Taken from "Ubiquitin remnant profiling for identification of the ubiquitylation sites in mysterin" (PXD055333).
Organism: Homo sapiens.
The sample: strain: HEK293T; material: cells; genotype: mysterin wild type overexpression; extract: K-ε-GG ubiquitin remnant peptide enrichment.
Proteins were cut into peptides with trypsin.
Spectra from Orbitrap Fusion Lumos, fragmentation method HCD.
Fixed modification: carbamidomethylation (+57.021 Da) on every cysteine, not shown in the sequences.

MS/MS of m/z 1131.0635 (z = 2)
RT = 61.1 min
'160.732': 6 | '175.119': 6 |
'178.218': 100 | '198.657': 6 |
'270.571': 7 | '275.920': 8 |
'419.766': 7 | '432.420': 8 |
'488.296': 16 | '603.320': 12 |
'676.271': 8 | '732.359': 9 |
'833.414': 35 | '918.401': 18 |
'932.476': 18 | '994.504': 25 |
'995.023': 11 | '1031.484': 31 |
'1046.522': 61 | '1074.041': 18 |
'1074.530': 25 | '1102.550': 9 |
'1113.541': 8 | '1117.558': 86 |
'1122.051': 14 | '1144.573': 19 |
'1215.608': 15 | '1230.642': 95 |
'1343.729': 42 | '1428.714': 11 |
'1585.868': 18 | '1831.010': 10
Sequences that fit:
1. LCGTDEK(+114.04)ILANVTEDAK(+114.04)R (85%)
Mods: a diglycine remnant of ubiquitin on K7 and a diglycine remnant of ubiquitin on K17; Share of listed intensity explained: 74%; Bonds covered: 13 of 17; Organism: Homo sapiens; Neutral mass: 2260.112 Da; Stretches of unproven order: G3-E6, A16-K17
Matched peaks:
'160.732': 6 (?) | '175.119': 6 (y1) |
'178.218': 100 (?) | '198.657': 6 (?) |
'270.571': 7 (?) | '275.920': 8 (?) |
'419.766': 7 (?) | '432.420': 8 (?) |
'488.296': 16 (y3) | '603.320': 12 (y4) |
'676.271': 8 (b6) | '732.359': 9 (y5) |
'833.414': 35 (y6) | '918.401': 18 (b7) |
'932.476': 18 (y7) | '994.504': 25 (y16^2) |
'995.023': 11 (?) | '1031.484': 31 (b8) |
'1046.522': 61 (y8) | '1074.041': 18 (?) |
'1074.530': 25 (y17^2) | '1102.550': 9 (?) |
'1113.541': 8 (?) | '1117.558': 86 (y9) |
'1122.051': 14 (precursor-H2O^2) | '1144.573': 19 (b9) |
'1215.608': 15 (b10) | '1230.642': 95 (y10) |
'1343.729': 42 (y11) | '1428.714': 11 (b12) |
'1585.868': 18 (y12) | '1831.010': 10 (?)